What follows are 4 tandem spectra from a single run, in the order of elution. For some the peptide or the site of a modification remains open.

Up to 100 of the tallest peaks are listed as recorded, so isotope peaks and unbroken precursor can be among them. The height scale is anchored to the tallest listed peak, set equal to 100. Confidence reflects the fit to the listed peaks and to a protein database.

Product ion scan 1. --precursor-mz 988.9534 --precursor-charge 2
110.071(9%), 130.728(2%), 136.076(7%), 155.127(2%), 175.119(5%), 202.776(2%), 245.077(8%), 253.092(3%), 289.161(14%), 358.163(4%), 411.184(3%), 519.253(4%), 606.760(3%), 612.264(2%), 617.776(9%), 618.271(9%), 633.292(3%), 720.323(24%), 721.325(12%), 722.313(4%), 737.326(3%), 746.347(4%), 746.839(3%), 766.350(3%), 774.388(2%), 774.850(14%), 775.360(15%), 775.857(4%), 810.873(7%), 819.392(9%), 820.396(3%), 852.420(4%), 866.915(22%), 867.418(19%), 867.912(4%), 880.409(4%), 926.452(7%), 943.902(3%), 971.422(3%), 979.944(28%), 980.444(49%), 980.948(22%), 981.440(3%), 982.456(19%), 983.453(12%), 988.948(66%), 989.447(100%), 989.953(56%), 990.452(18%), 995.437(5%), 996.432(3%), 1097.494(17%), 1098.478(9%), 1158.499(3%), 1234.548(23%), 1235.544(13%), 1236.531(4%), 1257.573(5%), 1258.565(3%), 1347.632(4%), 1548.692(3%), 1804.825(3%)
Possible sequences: {"EDLAGGSLHDYVSNTENR": 0.99}
Modifications: none
Formula: C81H125N25O33
Monoisotopic mass: 1975.8872 Da
Precursor neutral mass: 1975.892 Da
Order not shown by the fragments: E1-D2, G6-S7, T15-E16
Annotated peaks:
175.119  y1
289.161  y2
519.253  y4
633.292  y5
720.323  y6
819.392  y7
982.456  y8
1097.494  y9
1234.548  y10
617.776  y10^2
1347.632  y11
746.347  y13^2
1548.692  y14
774.850  y14^2
866.915  y16^2
245.077  b2
358.163  b3
880.409  b9
995.437  b10
1158.499  b11
1257.573  b12
737.326  y13-18^2
766.350  y14-17^2
411.184  b4-18
612.264  b7-18
852.420  a9
979.944  precursor-18^2
980.444  precursor-17^2
988.948  precursor^2
253.092  int HD
110.071  imm H
136.076  imm Y
721.325  y6 13C
820.396  y7 13C
867.418  y16^2 13C
867.912  y16^2 13C2
980.948  precursor-17^2 13C
983.453  y8 13C
989.447  precursor^2 13C
989.953  precursor^2 13C2
990.452  precursor^2 13C3
996.432  b10 13C
1235.544  y10 13C

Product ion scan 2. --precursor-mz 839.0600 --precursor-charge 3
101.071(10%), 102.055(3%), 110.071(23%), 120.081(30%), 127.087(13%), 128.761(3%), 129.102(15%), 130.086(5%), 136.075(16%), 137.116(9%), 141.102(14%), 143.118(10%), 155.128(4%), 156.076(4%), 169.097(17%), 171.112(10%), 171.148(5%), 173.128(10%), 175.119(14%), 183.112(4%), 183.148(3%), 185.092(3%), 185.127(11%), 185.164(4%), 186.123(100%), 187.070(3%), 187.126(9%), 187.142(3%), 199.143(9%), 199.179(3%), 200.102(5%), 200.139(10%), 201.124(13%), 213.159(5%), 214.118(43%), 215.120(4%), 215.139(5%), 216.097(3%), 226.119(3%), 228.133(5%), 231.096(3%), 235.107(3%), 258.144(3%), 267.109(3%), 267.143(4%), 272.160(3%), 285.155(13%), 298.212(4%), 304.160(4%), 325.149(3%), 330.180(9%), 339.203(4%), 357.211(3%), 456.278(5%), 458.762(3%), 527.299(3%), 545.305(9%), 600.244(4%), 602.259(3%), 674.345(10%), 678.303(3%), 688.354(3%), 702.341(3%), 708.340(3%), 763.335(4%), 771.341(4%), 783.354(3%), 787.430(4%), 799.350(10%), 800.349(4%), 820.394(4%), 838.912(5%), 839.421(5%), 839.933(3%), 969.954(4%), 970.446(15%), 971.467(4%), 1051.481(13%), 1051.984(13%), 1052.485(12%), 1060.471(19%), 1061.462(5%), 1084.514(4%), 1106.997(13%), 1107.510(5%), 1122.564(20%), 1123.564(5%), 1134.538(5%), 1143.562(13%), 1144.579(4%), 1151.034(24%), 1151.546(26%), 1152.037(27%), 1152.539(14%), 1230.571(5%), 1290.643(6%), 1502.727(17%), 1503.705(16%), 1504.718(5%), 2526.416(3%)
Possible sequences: {"NVAQYNANHPDFPMQIEQLER as its M+1 isotope": 0.75, "NVAQ(deam)YNANHPDFPMQIEQLER": 0.10}
Deamidation and a 13C precursor both add about 1 Da.
Precursor neutral mass: 2514.158 Da (M+1 peak)
Annotated peaks, taking the likeliest candidate:
175.119  y1
304.160  y2
545.305  y4
674.345  y5
787.430  y6
1143.562  y9
1290.643  y10
1502.727  y12
820.394  y13^2
969.954  y16^2
1051.481  y17^2
1151.034  y19^2
214.118  b2
285.155  b3
527.299  y4-18
1106.997  y18-17^2
267.143  b3-18
186.123  a2
143.118  int VA-28
171.112  int VA
200.102  int AQ
101.071  imm Q
102.055  imm E
110.071  imm H
120.081  imm F
136.075  imm Y
187.126  a2 13C
215.120  b2 13C
1051.984  y17^2 13C
1052.485  y17^2 13C2
1151.546  y19^2 13C

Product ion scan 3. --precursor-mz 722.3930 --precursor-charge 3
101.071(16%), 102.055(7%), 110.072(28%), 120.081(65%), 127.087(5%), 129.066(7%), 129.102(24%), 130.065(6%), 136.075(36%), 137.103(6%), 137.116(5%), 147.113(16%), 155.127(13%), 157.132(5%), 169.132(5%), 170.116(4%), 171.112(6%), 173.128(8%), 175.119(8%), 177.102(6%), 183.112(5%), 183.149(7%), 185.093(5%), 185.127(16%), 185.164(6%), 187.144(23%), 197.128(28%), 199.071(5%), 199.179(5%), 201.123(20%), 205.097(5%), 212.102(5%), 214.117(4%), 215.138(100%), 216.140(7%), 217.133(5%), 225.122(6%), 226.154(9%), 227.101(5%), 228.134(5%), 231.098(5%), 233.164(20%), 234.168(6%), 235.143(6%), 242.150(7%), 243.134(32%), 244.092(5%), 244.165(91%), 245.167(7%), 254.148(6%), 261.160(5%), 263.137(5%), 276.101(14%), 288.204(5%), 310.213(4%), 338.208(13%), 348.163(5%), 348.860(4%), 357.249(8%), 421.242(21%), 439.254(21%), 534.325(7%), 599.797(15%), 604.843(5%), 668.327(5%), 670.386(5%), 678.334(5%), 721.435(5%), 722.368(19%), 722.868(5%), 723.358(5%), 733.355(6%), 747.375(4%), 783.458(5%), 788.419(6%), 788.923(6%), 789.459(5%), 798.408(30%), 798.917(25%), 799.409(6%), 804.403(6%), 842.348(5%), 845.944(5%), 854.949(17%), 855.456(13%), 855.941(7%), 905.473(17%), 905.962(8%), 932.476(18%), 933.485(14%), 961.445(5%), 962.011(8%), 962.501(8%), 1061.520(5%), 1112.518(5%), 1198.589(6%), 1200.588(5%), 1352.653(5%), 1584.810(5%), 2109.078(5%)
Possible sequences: {"EILTLLQGVHQ(deam)GAGFQDIPK": 0.98}
Modifications: deamidation on Q11
Formula: C98H157N25O30
Monoisotopic mass: 2164.1528 Da
Precursor neutral mass: 2164.157 Da
Order not shown by the fragments: E1-I2, L6-V9, G12-D17
Annotated peaks:
147.113  y1
244.165  y2
357.249  y3
932.476  y9
1061.520  y10
1198.589  y11
599.797  y11^2
798.408  y15^2
854.949  y16^2
905.473  y17^2
962.011  y18^2
243.134  b2
129.102  y1-18
226.154  y2-18
733.355  y14-17^2
845.944  y16-18^2
225.122  b2-18
338.208  b3-18
439.254  b4-18
102.055  a1
215.138  a2
129.066  int GA
177.102  int GF-28
205.097  int GF
242.150  int LQ
244.092  int QD
101.071  imm Q
110.072  imm H
120.081  imm F
216.140  a2 13C
245.167  y2 13C
798.917  y15^2 13C
855.456  y16^2 13C
933.485  y9 13C

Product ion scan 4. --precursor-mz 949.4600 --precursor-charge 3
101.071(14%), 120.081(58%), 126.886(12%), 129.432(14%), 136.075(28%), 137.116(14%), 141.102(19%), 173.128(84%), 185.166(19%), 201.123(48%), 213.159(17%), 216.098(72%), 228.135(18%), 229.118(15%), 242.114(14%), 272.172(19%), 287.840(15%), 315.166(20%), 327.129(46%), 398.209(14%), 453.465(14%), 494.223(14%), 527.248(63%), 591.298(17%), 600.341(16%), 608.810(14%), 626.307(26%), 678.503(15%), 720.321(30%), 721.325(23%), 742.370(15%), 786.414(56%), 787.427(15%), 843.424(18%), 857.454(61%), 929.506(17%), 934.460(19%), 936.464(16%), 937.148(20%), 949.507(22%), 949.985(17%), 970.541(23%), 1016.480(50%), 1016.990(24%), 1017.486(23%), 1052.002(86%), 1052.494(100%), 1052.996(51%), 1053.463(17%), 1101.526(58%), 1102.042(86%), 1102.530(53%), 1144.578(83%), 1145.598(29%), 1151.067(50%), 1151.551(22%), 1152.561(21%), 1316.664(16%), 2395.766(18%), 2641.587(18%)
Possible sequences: {"SINTEVVAC(cam)SVDSQFTHLAWINTPR as its M+1 isotope": 0.90}
Modifications: carbamidomethylation on C9
Formula: C124H193N35O40S
Monoisotopic mass: 2844.3865 Da
Precursor neutral mass: 2845.358 Da (M+1 peak)
Order not shown by the fragments: S1-I2, T4-E5, S10-V11, D12-H17, I21-T23, P24-R25
Annotated peaks:
272.172  y2
600.341  y5
786.414  y6
857.454  y7
970.541  y8
843.424  y14^2
936.464  y16^2
1016.480  y17^2
1052.002  y18^2
1101.526  y19^2
1151.067  y20^2
201.123  b2
315.166  b3
398.209  b4-18
527.248  b5-18
626.307  b6-18
173.128  a2
216.098  int NT
229.118  int EV
101.071  imm Q
120.081  imm F
1016.990  y17^2 13C
1017.486  y17^2 13C2

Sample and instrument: This sample is of Homo sapiens origin. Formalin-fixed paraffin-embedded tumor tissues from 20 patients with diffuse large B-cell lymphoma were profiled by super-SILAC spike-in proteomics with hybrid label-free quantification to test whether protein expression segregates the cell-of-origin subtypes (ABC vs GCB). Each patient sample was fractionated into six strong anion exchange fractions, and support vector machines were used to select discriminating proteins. Sample conditions: material: formalin-fixed paraffin-embedded tumor tissue; clinical group: diffuse large B-cell lymphoma; mixed: patient tumor and super-SILAC cell line standard; extract: tryptic peptides, strong anion exchange fractionation. Proteins were subjected to digestion with trypsin. Fragmented using HCD.